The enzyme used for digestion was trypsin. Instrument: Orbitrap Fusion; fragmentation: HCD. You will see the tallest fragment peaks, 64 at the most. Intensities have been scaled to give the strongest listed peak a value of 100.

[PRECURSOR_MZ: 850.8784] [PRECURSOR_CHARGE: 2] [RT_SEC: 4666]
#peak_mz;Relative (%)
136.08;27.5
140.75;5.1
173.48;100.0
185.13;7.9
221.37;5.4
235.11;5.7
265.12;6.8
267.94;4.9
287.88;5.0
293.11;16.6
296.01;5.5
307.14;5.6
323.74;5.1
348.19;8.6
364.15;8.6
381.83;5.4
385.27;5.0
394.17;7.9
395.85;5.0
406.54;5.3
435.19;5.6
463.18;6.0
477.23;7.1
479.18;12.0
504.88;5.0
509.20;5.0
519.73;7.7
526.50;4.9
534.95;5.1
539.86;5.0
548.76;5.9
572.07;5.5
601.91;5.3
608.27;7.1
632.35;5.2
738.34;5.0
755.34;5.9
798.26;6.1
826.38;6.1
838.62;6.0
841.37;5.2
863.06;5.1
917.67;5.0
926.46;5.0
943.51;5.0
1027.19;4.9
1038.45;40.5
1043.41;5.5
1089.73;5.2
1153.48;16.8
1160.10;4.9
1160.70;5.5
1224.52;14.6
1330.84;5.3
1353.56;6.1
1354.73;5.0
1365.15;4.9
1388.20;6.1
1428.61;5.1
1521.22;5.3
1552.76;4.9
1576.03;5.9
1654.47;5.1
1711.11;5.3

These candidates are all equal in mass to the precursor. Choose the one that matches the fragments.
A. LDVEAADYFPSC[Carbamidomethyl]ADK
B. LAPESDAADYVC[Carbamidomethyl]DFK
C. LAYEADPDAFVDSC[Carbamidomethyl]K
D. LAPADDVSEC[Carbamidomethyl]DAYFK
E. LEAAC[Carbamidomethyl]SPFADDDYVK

C - LAYEADPDAFVDSC[Carbamidomethyl]K. Per candidate, the matched b and y ions number 0 for A, 1 for B, 14 for C, 1 for D and 0 for E.

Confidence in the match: firm, 99%
Ion assignments: 307.14 -> y2+ | 394.17 -> y3+ | 509.20 -> y4+ | 608.27 -> y5+ | 755.34 -> y6+ | 826.38 -> y7+ | 1038.45 -> y9+ | 519.73 -> y9++ | 1153.48 -> y10+ | 1224.52 -> y11+ | 1353.56 -> y12+ | 185.13 -> b2+ | 348.19 -> b3+ | 477.23 -> b4+ | 364.15 -> internal AYE | 435.19 -> internal AYEA | 479.18 -> internal YEAD | 136.08 -> Y immonium